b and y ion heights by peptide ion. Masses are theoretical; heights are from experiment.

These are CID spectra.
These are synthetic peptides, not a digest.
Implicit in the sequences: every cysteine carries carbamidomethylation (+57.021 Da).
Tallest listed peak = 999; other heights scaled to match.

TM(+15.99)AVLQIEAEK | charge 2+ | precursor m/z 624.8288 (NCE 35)
moz: 830.462; I: 999; assignment: y7
moz: 1000.567; I: 960; assignment: y9
moz: 476.235; I: 510; assignment: y4
moz: 929.530; I: 378; assignment: y8
moz: 717.378; I: 329; assignment: y6
moz: 320.127; I: 296; assignment: b3
moz: 419.196; I: 274; assignment: b4
moz: 249.090; I: 250; assignment: b2
moz: 589.319; I: 188; assignment: y5
moz: 532.280; I: 144; assignment: b5
moz: 347.193; I: 109; assignment: y3
moz: 773.423; I: 85; assignment: b7
moz: 902.465; I: 74; assignment: b8
moz: 1102.545; I: 63; assignment: b10
moz: 660.339; I: 55; assignment: b6
moz: 574.305; I: 43; assignment: y10 2+
moz: 973.502; I: 35; assignment: b9
moz: 276.155; I: 23; assignment: y2
moz: 1147.603; I: 6; assignment: y10
moz: 500.787; I: 4; assignment: y9 2+
moz: 359.193; I: 2; assignment: y6 2+
moz: 465.269; I: 1; assignment: y8 2+

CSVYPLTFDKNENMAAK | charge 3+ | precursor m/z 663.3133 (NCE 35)
moz: 739.869; I: 999; assignment: y13 2+
moz: 870.935; I: 949; assignment: y15 2+
moz: 821.386; I: 929; assignment: b7
moz: 821.401; I: 929; assignment: y14 2+
moz: 914.451; I: 174; assignment: y16 2+
moz: 347.138; I: 147; assignment: b3
moz: 607.254; I: 105; assignment: b5
moz: 453.229; I: 104; assignment: y8 2+
moz: 777.356; I: 93; assignment: y7
moz: 584.277; I: 93; assignment: y10 2+
moz: 510.202; I: 86; assignment: b4
moz: 248.070; I: 84; assignment: b2
moz: 921.413; I: 71; assignment: b16 2+
moz: 606.292; I: 66; assignment: b10 2+
moz: 968.455; I: 64; assignment: b8
moz: 905.451; I: 63; assignment: y8
moz: 634.801; I: 62; assignment: y11 2+
moz: 534.270; I: 57; assignment: y5
moz: 691.343; I: 53; assignment: y12 2+
moz: 720.339; I: 33; assignment: b6
moz: 850.376; I: 31; assignment: b14 2+
moz: 784.856; I: 27; assignment: b13 2+
moz: 1083.482; I: 26; assignment: b9
moz: 885.895; I: 22; assignment: b15 2+
moz: 727.835; I: 15; assignment: b12 2+
moz: 389.182; I: 14; assignment: y7 2+
moz: 1020.478; I: 14; assignment: y9
moz: 289.187; I: 12; assignment: y3
moz: 420.228; I: 12; assignment: y4
moz: 332.160; I: 10; assignment: y6 2+
moz: 1167.546; I: 10; assignment: y10
moz: 218.150; I: 7; assignment: y2
moz: 1454.662; I: 6; assignment: b12
moz: 1268.594; I: 5; assignment: y11
moz: 1381.678; I: 4; assignment: y12
moz: 663.313; I: 4; assignment: y6
moz: 663.313; I: 4; assignment: b11 2+
moz: 1325.620; I: 3; assignment: b11
moz: 1211.577; I: 3; assignment: b10

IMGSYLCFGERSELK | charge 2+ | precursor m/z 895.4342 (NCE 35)
moz: 773.372; I: 999; assignment: y13 2+
moz: 1125.536; I: 912; assignment: y9
moz: 1530.672; I: 710; assignment: b13
moz: 838.892; I: 600; assignment: y14 2+
moz: 818.437; I: 536; assignment: y7
moz: 965.505; I: 525; assignment: y8
moz: 1238.620; I: 518; assignment: y10
moz: 632.373; I: 344; assignment: y5
moz: 1643.756; I: 299; assignment: b14
moz: 1545.737; I: 247; assignment: y13
moz: 1401.629; I: 202; assignment: b12
moz: 1401.683; I: 202; assignment: y11
moz: 701.318; I: 189; assignment: b12 2+
moz: 701.345; I: 189; assignment: y11 2+
moz: 1314.597; I: 169; assignment: b11
moz: 765.839; I: 160; assignment: b13 2+
moz: 744.861; I: 124; assignment: y12 2+
moz: 1158.496; I: 96; assignment: b10
moz: 822.381; I: 94; assignment: b14 2+
moz: 476.271; I: 91; assignment: y4
moz: 761.415; I: 85; assignment: y6
moz: 619.814; I: 79; assignment: y10 2+
moz: 552.249; I: 77; assignment: b5
moz: 260.197; I: 57; assignment: y2
moz: 563.271; I: 48; assignment: y9 2+
moz: 825.363; I: 47; assignment: b7
moz: 665.333; I: 45; assignment: b6
moz: 657.802; I: 42; assignment: b11 2+
moz: 972.432; I: 36; assignment: b8
moz: 389.185; I: 31; assignment: b4
moz: 389.239; I: 31; assignment: y3
moz: 1488.715; I: 29; assignment: y12
moz: 302.153; I: 20; assignment: b3
moz: 483.256; I: 17; assignment: y8 2+
moz: 1029.453; I: 14; assignment: b9
moz: 1676.777; I: 10; assignment: y14
moz: 409.722; I: 7; assignment: y7 2+

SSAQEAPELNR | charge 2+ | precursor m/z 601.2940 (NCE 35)
moz: 628.341; I: 999; assignment: y5
moz: 699.378; I: 487; assignment: y6
moz: 574.247; I: 427; assignment: b6
moz: 828.421; I: 306; assignment: y7
moz: 503.210; I: 188; assignment: b5
moz: 478.743; I: 140; assignment: y8 2+
moz: 514.262; I: 113; assignment: y9 2+
moz: 374.167; I: 86; assignment: b4
moz: 531.289; I: 67; assignment: y4
moz: 289.162; I: 55; assignment: y2
moz: 913.426; I: 52; assignment: b9
moz: 956.480; I: 48; assignment: y8
moz: 402.246; I: 39; assignment: y3
moz: 1027.469; I: 39; assignment: b10
moz: 1027.517; I: 39; assignment: y9
moz: 246.108; I: 25; assignment: b3
moz: 800.342; I: 19; assignment: b8
moz: 671.299; I: 14; assignment: b7
moz: 557.778; I: 9; assignment: y10 2+
moz: 175.071; I: 9; assignment: b2
moz: 175.119; I: 9; assignment: y1
moz: 350.193; I: 2; assignment: y6 2+